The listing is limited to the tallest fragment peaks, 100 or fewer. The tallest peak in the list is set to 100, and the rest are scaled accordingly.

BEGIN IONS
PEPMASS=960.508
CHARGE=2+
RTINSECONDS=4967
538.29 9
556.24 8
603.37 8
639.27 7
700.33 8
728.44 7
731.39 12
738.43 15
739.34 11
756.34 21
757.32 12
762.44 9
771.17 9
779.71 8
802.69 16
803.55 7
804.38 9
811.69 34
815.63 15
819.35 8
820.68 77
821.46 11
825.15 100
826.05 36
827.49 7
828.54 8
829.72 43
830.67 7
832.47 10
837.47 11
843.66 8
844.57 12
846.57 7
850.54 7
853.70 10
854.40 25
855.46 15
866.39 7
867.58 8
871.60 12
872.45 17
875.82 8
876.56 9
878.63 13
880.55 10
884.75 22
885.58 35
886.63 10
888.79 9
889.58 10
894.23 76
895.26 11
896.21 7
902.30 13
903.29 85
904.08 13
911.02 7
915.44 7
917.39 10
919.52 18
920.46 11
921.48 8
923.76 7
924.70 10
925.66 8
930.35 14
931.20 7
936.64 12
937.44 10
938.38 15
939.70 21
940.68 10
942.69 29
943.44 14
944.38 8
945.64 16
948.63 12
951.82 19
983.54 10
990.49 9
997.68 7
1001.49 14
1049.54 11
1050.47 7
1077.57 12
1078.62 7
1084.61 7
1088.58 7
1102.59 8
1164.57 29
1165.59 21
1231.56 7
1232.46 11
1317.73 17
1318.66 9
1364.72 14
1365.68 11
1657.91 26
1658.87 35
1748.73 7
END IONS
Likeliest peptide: GQGTLVTVSSASTKGPSVFP
Probability: 0.99
PTMs: none
Intensity explained: 30%
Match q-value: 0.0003
Protein match: Immunoglobulin gamma-1 heavy chain (P0DOX5)
Protein positions: 110-129
Organism: Homo sapiens
Specificity: one end was not made by the enzyme
Order not fixed by the main ion series: G1-V6, T7-V8, G15-V18
Peak assignments:
538.29: b6-H2O
556.24: b6
603.37: y6
639.27: b7-H2O
728.44: a8
731.39: y7
738.43: b8-H2O
756.34: b8
757.32: b8 iso1
829.72: b18²⁺
832.47: y8
843.66: b9
903.29: b19²⁺
919.52: y9
920.46: y9 iso1
983.54: b11-H2O
990.49: y10
1001.49: b11
1077.57: y11
1078.62: y11 iso1
1088.58: b12
1164.57: y12
1165.59: y12 iso1
1317.73: b14
1318.66: b14 iso1
1364.72: y14
1365.68: y14 iso1
1657.91: b18

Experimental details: The biological material was derived from Homo sapiens. Sample conditions: method: Orbitrap Fusion Lumos, chymotrypsin digest, CID. The peptides come from proteins digested with chymotrypsin. Fragmentation = CID. Fragments were measured at unit resolution, so match them within 0.5 m/z.